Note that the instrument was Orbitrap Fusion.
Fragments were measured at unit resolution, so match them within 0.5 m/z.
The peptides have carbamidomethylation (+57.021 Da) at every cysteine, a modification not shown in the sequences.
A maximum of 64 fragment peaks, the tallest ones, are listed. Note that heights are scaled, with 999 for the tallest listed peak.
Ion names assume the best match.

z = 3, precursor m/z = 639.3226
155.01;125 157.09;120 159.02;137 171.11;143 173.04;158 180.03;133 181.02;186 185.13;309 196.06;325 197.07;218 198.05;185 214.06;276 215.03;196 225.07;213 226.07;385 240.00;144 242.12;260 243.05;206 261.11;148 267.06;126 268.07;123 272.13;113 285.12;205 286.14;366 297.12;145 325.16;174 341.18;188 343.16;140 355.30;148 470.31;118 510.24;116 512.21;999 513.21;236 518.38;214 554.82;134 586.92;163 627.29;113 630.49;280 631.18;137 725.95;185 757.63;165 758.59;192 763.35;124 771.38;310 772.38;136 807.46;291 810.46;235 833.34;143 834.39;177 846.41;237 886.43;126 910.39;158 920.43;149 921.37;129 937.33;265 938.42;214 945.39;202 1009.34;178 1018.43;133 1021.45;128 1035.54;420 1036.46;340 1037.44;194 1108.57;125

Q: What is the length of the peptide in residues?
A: Residue count: 18.

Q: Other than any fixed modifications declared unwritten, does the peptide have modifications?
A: Yes, the following: oxidation on M12, a heavy SILAC label on K13 and a heavy SILAC label on R18.

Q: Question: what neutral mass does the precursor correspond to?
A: 1914.946 Da, found by subtracting 1.00728 from the m/z and multiplying the difference by 3.

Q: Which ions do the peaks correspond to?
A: 185.13 (y1), 286.14 (y2), 512.21 (y4), 627.29 (y5), 763.35 (y6), 910.39 (y7), 1009.34 (y8), 586.92 (y9(2+)), 886.43 (y16(2+)), 214.06 (b3-H2O), 285.12 (b4-H2O), 513.21 (y4 M+1)

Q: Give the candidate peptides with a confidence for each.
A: GSSAVGLTAYVM[+15.9949]K[+8.0142]DPETR[+10.0083], confident